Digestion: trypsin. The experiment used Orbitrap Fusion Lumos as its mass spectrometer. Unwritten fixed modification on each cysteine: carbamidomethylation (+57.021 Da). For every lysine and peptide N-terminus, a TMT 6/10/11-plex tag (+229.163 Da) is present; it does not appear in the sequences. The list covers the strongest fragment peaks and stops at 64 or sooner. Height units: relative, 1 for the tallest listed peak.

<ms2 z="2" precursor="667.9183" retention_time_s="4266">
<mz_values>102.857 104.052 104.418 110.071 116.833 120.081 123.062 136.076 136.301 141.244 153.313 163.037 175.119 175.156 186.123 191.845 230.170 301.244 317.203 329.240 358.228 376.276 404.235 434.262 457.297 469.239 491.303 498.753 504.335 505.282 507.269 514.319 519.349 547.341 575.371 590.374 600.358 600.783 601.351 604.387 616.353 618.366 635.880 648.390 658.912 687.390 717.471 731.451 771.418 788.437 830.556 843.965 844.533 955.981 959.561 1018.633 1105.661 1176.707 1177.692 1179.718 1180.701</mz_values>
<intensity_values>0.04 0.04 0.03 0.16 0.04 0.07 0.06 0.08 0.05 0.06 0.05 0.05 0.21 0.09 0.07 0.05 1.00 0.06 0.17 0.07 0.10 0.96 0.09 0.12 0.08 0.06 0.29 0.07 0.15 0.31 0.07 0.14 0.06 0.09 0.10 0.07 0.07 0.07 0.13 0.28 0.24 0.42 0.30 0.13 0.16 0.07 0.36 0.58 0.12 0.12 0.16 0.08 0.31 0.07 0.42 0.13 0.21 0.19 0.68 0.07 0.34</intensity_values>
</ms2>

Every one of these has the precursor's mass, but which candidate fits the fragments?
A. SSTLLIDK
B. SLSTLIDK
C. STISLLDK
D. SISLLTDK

It is A, SSTLLIDK. b and y ions matched to peaks: 13 for A, 10 for B, 10 for C and 6 for D.

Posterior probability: 99%
Marked peaks: 230.170 whole tag, 376.276 y1, 731.451 b5, 618.366 b4, 959.561 b7, 717.471 y4, 505.282 b3, 844.533 b6, 491.303 y2, 604.387 y3, 317.203 b1, 830.556 y5, 658.912 parent-H2O²⁺, 1018.633 y7, 404.235 b2, 457.297 y6-H2O²⁺, 590.374 a4, 600.358 b4-H2O